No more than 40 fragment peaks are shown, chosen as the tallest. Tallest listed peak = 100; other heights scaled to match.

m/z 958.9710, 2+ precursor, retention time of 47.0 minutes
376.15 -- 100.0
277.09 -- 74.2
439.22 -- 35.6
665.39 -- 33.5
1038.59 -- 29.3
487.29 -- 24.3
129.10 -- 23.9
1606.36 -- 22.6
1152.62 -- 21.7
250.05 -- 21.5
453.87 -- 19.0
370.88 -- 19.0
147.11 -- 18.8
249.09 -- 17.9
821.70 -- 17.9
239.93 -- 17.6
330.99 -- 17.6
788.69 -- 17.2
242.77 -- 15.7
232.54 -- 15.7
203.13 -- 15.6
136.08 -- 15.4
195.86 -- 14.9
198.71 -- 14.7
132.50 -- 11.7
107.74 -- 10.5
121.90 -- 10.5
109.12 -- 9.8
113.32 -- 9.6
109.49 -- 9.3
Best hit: M(+15.99)EVLM(+15.99)ENPYILIYEK
Certainty: 99%
Chemical formula: C87H137N17O27S2; Explained intensity: 58%; Bonds covered: 7 of 14; Observed mass: 1915.927 Da; Stretches of unproven order: M1-E2, L4-E6, P8-I10, Y13-E14
Peak annotations:
129.10	y1-H2O
136.08	imm Y
147.11	y1
249.09	a2
277.09	b2
376.15	b3
439.22	y3
487.29	internal-PYIL
665.39	y5
1038.59	y8
1152.62	y9

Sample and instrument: Source species: Prevotella intermedia ATCC 25611 = DSM 20706. Sample details: strain: ATCC 25611; medium: brain-heart infusion and tryptic soy broth with hemin, vitamin K and cysteine; time: 24 h growth. Digestion: trypsin. Recorded on Orbitrap Fusion Lumos.